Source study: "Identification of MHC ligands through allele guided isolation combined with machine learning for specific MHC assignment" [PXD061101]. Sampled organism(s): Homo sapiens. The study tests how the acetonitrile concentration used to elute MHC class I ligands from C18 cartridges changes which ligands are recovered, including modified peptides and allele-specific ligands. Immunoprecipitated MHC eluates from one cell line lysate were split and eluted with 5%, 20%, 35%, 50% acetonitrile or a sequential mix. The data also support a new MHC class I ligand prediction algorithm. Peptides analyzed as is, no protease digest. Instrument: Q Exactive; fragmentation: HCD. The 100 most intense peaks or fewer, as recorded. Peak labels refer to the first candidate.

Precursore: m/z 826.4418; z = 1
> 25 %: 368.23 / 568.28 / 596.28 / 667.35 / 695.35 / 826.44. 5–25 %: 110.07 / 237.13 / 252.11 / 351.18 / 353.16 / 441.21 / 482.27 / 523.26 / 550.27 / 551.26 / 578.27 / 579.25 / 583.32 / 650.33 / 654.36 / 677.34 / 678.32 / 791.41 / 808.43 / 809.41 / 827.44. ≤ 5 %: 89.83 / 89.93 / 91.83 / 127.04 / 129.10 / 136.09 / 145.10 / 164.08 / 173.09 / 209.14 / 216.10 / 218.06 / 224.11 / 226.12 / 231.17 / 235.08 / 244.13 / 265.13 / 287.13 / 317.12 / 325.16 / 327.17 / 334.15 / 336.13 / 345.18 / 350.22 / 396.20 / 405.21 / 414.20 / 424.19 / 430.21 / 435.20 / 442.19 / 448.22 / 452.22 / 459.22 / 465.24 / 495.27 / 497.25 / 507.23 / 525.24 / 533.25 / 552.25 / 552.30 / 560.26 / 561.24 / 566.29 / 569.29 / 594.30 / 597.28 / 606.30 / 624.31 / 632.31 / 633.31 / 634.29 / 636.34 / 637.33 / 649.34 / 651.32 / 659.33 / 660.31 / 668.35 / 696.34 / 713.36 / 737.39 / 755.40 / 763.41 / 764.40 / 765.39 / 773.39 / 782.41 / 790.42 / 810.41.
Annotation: {"231.17": "y2 +VL", "368.23": "y3 +H", "482.27": "y4 +N", "583.32": "y5 +T", "654.36": "y6 +A", "755.40": "y7 +T", "173.09": "b2 +AT", "244.13": "b3 +A", "345.18": "b4 +T", "459.22": "b5 +N", "596.28": "b6 +H", "695.35": "b7 +V", "350.22": "y3-18", "465.24": "y4-17", "566.29": "y5-17", "636.34": "y6-18", "637.33": "y6-17", "737.39": "y7-18", "327.17": "b4-18", "441.21": "b5-18", "442.19": "b5-17", "578.27": "b6-18", "579.25": "b6-17", "677.34": "b7-18", "678.32": "b7-17", "145.10": "a2", "568.28": "a6", "667.35": "a7", "808.43": "precursor-18", "809.41": "precursor-17", "826.44": "precursor", "209.14": "HV-28 internal", "216.10": "TN internal", "224.11": "NH-28 internal", "237.13": "HV internal", "252.11": "NH internal", "287.13": "ATN internal", "351.18": "NHV internal", "353.16": "TNH internal", "424.19": "ATNH internal", "452.22": "TNHV internal", "110.07": "imm H", "569.29": "a6 13C", "597.28": "b6 13C", "810.41": "precursor-17 13C", "827.44": "precursor 13C"}
Peptide: ATATNHVL 99%
Chemical formula: C35H59N11O12 | Calculated monoisotopic mass: 825.4345 Da | Precursor error: +0.1 ppm | Source protein: ATP-dependent DNA helicase Q1 (RECQL, P46063)